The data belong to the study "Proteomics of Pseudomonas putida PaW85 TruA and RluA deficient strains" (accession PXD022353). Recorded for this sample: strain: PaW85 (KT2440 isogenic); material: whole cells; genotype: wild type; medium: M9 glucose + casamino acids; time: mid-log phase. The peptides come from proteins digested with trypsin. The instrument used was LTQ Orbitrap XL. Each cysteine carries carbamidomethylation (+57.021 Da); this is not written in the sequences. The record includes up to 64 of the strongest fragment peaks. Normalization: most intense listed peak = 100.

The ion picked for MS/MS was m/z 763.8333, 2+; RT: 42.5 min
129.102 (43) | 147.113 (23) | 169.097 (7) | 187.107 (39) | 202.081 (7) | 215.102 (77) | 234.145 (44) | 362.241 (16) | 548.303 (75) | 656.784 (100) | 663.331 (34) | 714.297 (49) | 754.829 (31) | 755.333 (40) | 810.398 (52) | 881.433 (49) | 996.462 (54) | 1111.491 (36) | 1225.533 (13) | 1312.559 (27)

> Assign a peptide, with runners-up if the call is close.
VDSNDDAFDGEKSK (prob. 0.99)

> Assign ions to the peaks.
129.10 y1-18 | 147.11 y1 | 187.11 a2 | 202.08 int SN | 215.10 b2 | 234.15 y2 | 362.24 y3 | 548.30 y5 | 656.78 y12(2+) | 663.33 y6 | 714.30 y13(2+) | 754.83 precursor-18(2+) | 755.33 precursor-18(2+) 13C | 810.40 y7 | 881.43 y8 | 996.46 y9 | 1111.49 y10 | 1225.53 y11 | 1312.56 y12

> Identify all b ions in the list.
b2.

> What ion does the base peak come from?
m/z 656.784 represents y12(2+), namely the last 12 residues (SNDDAFDGEKSK), charge 2+.

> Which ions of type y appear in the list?
y1, y2, y3, y5, y6, y7, y8, y9, y10, y11, y12 and y13.

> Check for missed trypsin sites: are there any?
Number missed: 1, directly after K12.